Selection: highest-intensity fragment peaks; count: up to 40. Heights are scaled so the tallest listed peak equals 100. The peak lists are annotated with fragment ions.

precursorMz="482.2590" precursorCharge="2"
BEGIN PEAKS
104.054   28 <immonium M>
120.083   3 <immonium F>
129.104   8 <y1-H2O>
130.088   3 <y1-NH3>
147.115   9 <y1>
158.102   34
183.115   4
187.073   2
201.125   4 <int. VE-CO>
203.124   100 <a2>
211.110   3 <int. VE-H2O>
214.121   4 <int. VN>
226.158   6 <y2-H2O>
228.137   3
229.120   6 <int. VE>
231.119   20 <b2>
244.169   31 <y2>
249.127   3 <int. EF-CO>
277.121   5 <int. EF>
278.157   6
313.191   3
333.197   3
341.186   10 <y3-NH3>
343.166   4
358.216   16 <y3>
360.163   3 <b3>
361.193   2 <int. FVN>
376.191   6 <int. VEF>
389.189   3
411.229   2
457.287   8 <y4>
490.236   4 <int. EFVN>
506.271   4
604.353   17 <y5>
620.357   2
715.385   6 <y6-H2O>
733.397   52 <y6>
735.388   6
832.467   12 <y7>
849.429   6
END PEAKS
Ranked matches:
  MVEFVNPK (99%)
Modified residues: none
Precursor error: +14.4 ppm
Share of listed intensity explained: 82%
Cleavages seen: 7 of 7
From protein: Small ribosomal subunit protein uS5 (rpsE, A0AB35FZU4)
Measured neutral mass: 962.503 Da

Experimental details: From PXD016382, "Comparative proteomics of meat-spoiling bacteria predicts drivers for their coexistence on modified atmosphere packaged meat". The proteins were cleaved with trypsin. Spectra from Q Exactive HF-X, fragmentation method HCD.